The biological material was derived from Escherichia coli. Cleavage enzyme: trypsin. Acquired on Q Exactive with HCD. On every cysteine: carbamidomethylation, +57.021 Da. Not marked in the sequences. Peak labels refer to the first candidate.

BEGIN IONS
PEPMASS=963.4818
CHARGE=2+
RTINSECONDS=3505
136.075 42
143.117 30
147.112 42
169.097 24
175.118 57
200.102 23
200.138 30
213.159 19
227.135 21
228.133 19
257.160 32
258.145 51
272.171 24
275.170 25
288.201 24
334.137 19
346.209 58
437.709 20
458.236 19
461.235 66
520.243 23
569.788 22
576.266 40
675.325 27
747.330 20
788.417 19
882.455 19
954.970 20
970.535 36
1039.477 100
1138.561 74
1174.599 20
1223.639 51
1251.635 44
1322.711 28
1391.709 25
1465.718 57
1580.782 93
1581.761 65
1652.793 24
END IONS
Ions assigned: y(1) +K at 147.112; y(2) +Q at 275.170; y(3) +A at 346.209; y(4) +D at 461.235; y(5) +D at 576.266; y(6) +V at 675.325; y(7) +I at 788.417; b(4) at 458.236; b(9) at 1039.477; b(9)++ at 520.243; b(10) +V at 1138.561; b(10)++ at 569.788; b(11) +I at 1251.635; b(13) +VD at 1465.718; b(14) +D at 1580.782; y(2)-H2O at 257.160; y(2)-NH3 at 258.145; a(11) at 1223.639; p-NH3++ at 954.970; internal-AQ at 200.102; internal-VI at 213.159; internal-GFE at 334.137
First choice: TRAETFGFEVIVDDAQK (99%)
Modified residues: none
Monoisotopic mass: 1924.9531 Da
Mass error: -2.1 ppm
Observed mass: 1924.949 Da
Order not fixed by the main ion series: T1-E4, T5-E9